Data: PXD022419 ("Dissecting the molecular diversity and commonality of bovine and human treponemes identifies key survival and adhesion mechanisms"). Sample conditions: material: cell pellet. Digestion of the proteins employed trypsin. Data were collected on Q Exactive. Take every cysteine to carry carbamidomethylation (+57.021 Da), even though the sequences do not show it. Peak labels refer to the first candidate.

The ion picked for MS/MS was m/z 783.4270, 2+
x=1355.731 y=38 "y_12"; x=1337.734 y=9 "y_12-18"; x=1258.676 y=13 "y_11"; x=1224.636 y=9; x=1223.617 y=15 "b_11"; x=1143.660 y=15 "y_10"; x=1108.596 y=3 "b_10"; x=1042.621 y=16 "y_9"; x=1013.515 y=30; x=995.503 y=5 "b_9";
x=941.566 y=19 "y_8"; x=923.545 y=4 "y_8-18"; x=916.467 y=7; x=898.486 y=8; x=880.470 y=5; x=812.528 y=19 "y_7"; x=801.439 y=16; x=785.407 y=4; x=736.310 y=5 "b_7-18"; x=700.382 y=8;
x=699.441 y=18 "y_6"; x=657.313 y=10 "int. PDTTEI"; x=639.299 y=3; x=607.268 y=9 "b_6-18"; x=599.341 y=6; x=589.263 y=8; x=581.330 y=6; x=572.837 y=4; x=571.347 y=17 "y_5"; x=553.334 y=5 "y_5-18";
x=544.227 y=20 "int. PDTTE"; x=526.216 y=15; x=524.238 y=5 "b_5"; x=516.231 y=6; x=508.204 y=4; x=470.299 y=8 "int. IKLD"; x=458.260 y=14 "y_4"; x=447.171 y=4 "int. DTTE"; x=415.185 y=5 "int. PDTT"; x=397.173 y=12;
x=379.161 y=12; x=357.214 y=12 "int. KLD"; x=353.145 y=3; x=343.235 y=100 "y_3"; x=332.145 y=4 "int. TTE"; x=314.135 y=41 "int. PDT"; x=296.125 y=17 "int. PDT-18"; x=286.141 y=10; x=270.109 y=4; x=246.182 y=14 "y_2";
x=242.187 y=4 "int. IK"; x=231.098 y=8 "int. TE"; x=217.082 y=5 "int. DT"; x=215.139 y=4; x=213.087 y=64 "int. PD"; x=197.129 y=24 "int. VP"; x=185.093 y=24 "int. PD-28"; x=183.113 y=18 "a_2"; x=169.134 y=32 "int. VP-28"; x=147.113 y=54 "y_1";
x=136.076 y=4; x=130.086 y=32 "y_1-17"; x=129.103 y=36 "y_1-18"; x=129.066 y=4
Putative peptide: [Gln->pyro-Glu]-QVPDTTEIKLDPVK
ID confidence: 99%
Chemical formula: C70H116N16O24 | Matched intensity: 80% | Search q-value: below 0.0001 | Protein: Electron transfer flavoprotein subunit beta (etfB, A0A0B7GYW9) | Location: 9-22 | Observed mass: 1564.839 Da | Order not fixed by the main ion series: Q1-V2